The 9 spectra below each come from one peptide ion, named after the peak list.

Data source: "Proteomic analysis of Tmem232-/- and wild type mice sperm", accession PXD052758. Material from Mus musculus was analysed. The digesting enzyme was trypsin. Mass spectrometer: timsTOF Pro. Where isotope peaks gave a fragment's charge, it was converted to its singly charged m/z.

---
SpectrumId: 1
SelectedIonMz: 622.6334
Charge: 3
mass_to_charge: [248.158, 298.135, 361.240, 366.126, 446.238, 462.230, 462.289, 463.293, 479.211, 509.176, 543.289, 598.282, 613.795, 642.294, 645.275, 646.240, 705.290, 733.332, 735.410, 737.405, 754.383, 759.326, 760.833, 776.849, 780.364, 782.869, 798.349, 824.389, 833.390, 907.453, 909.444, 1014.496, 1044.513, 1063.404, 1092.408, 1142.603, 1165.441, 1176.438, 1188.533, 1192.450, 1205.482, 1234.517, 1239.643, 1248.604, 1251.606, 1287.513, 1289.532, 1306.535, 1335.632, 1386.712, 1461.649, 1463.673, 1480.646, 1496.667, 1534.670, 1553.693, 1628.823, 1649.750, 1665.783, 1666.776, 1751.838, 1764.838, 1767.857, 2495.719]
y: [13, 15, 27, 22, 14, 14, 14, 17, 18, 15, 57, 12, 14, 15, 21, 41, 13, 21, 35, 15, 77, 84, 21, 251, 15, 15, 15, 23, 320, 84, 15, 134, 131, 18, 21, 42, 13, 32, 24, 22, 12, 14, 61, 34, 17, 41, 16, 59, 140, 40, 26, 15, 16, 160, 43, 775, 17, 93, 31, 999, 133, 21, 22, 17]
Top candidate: TVIGC(+57.02)SGFHGDC(+57.02)LTLTK [99%]
Modified residues: carbamidomethylation on C5 and carbamidomethylation on C12
Theoretical neutral mass: 1864.8812 Da
Mass error: -1.5 ppm
Intensity explained: 26%
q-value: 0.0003
Assignments:
833.39  y15++
776.85  y14++
1335.63  y12
1044.51  y9
907.45  y8
1534.67  y14-H2O
735.41  y6
1248.60  y11
1665.78  y15
361.24  y3
824.39  y15-H2O++
1764.84  y16
462.29  y4
248.16  y2

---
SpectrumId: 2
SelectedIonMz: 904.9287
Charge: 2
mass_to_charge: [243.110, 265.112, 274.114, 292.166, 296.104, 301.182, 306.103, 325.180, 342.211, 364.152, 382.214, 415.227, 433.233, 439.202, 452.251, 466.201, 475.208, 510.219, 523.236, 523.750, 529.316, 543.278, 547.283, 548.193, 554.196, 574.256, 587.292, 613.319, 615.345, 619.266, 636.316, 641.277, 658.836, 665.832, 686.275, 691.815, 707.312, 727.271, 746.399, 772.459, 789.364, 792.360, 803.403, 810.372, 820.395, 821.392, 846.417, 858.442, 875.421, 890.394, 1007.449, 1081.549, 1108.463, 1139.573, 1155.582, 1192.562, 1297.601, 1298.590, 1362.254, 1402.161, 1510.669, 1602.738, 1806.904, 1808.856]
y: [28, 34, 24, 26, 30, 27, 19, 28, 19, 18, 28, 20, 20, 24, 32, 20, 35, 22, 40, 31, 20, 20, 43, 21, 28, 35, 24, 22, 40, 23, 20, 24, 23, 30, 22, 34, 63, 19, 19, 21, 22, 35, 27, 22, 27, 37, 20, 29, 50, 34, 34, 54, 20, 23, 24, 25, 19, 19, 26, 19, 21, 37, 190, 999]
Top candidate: TEFDREIDMGSLNPGK [90%]
Modified residues: none
Theoretical neutral mass: 1807.8411 Da
Mass error: +1.0 ppm
Intensity explained: 6%
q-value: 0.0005
Assignments:
615.35  y6
803.40  y8
301.18  y3
641.28  b11++
658.84  y12++
415.23  y4

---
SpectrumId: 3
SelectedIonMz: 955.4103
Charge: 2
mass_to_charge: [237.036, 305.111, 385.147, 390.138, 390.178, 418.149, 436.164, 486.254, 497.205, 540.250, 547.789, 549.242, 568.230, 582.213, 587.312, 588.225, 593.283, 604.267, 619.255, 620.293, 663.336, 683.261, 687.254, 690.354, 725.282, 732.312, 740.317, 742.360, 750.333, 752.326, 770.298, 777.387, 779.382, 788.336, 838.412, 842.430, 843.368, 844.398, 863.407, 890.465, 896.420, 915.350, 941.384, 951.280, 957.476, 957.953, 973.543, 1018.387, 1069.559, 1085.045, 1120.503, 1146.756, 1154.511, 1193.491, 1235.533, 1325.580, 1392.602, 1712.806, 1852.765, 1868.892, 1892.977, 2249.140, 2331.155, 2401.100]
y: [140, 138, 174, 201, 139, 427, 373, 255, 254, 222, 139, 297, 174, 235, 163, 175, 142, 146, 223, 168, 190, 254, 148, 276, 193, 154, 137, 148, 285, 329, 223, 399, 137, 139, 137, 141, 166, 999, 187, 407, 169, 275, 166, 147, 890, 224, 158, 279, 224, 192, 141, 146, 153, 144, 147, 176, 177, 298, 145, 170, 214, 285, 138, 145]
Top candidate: GEYAFDSYNINSISDSQ [99%]
Modified residues: none
Theoretical neutral mass: 1908.8014 Da
Mass error: +2.4 ppm
Intensity explained: 21%
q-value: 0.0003
Assignments:
418.15  y4-H2O
436.16  y4
549.24  y5
750.33  y7
915.35  b8-H2O
683.26  b6
619.26  y6-NH3
770.30  b7
863.41  y8
568.23  b5
732.31  y7-H2O
1852.77  y16

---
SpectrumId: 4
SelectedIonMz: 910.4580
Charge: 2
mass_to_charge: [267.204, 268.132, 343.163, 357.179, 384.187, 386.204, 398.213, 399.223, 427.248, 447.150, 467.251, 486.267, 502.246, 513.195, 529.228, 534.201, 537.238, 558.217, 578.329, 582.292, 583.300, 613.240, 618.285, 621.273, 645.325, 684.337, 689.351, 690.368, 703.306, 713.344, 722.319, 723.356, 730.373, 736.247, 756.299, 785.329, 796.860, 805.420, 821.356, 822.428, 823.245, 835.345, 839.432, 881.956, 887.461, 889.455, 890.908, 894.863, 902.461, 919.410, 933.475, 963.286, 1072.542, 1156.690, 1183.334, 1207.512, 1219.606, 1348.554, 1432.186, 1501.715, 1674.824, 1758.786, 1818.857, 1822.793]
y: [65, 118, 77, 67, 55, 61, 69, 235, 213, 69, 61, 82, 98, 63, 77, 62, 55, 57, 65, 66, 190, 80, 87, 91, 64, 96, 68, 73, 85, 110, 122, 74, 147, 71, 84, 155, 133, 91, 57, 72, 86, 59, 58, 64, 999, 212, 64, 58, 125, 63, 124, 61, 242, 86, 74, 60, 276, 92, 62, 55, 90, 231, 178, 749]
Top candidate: VLVDSSFGQPTTQGEVR [90%]
Modified residues: none
Theoretical neutral mass: 1818.9112 Da
Mass error: -5.4 ppm
Intensity explained: 31%
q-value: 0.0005
Assignments:
887.46  y8
1219.61  y11
1072.54  y10
427.25  b4
583.30  b6-H2O
730.37  b7-H2O
933.48  b9
805.42  b8
689.35  y6
386.20  y3-NH3
384.19  int GQPT

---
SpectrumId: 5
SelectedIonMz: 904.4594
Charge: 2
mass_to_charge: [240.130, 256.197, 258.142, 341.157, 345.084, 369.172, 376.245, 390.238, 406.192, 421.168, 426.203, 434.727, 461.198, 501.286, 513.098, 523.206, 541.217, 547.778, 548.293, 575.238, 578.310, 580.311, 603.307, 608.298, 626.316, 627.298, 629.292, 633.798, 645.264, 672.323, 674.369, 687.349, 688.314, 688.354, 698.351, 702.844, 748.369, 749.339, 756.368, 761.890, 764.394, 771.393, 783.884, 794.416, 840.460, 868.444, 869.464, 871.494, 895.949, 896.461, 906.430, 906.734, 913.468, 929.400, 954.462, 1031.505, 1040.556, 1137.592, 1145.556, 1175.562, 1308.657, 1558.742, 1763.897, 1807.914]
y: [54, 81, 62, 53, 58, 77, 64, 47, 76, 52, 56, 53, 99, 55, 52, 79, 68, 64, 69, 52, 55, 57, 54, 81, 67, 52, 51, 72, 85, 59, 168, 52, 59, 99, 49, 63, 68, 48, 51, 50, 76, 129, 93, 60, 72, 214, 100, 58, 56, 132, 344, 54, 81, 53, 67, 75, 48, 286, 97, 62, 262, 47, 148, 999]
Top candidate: GSLELGNPSAAHLGDELK [90%]
Modified residues: none
Theoretical neutral mass: 1806.9112 Da
Mass error: -3.8 ppm
Intensity explained: 34%
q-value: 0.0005
Assignments:
1807.91  precursor
1137.59  y11
1308.66  y13
674.37  y6
369.17  b4-H2O
626.32  y12++
258.14  b3
794.42  y7-NH3
895.95  precursor-NH3++
240.13  b3-H2O
1040.56  y10

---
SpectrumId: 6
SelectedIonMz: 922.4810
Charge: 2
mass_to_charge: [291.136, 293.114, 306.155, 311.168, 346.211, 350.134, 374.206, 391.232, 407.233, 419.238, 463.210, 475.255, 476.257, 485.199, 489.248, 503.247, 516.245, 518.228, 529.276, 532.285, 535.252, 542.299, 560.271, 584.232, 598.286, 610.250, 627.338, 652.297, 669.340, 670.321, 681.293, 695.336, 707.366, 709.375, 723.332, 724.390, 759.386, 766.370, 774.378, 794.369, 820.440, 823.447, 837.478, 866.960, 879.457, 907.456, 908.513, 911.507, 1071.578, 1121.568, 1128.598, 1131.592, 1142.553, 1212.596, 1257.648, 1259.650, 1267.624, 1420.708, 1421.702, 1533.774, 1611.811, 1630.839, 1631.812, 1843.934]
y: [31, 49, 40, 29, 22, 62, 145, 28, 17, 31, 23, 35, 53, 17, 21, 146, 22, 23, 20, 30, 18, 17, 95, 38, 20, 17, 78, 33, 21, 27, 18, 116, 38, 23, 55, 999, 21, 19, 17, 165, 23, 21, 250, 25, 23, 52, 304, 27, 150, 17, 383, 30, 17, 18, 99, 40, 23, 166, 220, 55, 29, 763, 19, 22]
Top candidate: RGARGEPGPSGLPGPPGER [90%]
Modified residues: none
Theoretical neutral mass: 1842.9449 Da
Mass error: +1.4 ppm
Intensity explained: 38%
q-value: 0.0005
Assignments:
724.39  b7
1630.84  y17
503.25  b11-NH3++
627.34  b6
707.37  b7-NH3
532.29  y11++
709.38  y7
535.25  int PGPPGE

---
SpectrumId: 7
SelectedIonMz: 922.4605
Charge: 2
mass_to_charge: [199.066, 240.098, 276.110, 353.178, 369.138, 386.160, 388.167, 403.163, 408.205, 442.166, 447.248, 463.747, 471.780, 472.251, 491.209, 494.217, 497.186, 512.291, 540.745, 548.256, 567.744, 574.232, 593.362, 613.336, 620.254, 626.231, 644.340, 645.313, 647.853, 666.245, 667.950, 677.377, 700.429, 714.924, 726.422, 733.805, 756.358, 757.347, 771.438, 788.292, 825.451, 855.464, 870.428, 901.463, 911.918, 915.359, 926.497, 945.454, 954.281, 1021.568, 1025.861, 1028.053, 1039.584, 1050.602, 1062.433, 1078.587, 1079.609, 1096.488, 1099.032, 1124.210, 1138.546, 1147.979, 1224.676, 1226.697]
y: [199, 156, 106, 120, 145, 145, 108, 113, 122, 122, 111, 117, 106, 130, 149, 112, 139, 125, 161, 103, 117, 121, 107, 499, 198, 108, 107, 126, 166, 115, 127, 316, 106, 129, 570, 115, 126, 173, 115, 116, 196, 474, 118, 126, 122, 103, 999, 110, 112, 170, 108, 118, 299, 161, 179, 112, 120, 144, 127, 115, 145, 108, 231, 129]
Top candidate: TPMGLLLEALGQEQEAGS [90%]
Modified residues: none
Theoretical neutral mass: 1842.9033 Da
Mass error: +1.7 ppm
Intensity explained: 36%
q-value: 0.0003
Assignments:
926.50  b9
726.42  b7
613.34  b6
855.46  b8
1039.58  b10
1224.68  b12
620.25  y6
1021.57  b10-H2O
491.21  y5
512.29  int PMGLL
1078.59  b11-H2O

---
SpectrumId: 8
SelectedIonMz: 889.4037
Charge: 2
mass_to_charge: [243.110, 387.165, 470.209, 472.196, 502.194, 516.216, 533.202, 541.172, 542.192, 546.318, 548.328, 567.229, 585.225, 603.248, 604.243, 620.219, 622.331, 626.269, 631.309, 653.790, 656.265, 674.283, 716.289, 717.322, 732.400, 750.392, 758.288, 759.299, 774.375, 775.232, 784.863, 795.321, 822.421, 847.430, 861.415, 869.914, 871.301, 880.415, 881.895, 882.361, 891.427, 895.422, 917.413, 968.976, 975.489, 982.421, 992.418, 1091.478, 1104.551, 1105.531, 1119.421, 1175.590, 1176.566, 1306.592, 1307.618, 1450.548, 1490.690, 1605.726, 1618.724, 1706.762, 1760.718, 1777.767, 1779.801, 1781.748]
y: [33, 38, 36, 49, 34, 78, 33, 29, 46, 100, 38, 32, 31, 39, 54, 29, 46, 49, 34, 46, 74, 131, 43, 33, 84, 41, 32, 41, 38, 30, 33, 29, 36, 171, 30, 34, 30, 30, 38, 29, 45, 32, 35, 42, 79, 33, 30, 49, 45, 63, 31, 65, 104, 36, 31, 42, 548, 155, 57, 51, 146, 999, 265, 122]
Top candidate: ATDPSMAEQDWSAIQK [99%]
Modified residues: none
Theoretical neutral mass: 1776.7989 Da
Mass error: -3.4 ppm
Intensity explained: 35%
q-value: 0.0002
Assignments:
1490.69  y13
847.43  y7
1605.73  y14
674.28  b7
546.32  y5
732.40  y6
975.49  y8
516.22  int PSMAE
656.27  b7-H2O
1175.59  y10
1706.76  y15
472.20  b5
1104.55  y9
603.25  b6
1306.59  y11
585.23  b6-H2O
880.42  precursor-H2O++

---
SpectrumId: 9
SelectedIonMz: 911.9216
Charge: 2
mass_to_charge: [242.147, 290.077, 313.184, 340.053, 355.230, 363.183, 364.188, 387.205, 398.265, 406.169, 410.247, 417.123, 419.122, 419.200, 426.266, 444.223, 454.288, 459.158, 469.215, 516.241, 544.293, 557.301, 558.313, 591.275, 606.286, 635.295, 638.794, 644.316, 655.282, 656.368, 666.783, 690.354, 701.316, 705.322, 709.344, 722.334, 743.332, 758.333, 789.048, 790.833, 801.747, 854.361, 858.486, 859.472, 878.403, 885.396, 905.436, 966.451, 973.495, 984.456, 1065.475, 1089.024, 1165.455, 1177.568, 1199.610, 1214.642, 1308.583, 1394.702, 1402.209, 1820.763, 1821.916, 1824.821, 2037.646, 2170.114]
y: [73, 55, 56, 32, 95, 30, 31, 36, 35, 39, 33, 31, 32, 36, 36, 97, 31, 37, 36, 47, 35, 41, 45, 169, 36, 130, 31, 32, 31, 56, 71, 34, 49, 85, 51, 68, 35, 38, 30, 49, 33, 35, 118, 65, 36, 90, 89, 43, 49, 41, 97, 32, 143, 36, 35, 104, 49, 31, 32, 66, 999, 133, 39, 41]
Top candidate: LLC(+57.02)EELC(+57.02)SLNPMTDK [90%]
Modified residues: carbamidomethylation on C3 and carbamidomethylation on C7
Theoretical neutral mass: 1821.8311 Da
Mass error: -1.3 ppm
Intensity explained: 15%
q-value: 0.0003
Assignments:
591.28  y5
444.22  y8-H2O++
1065.48  y9
905.44  y8
705.32  y6
516.24  b4
387.21  b3
363.18  y3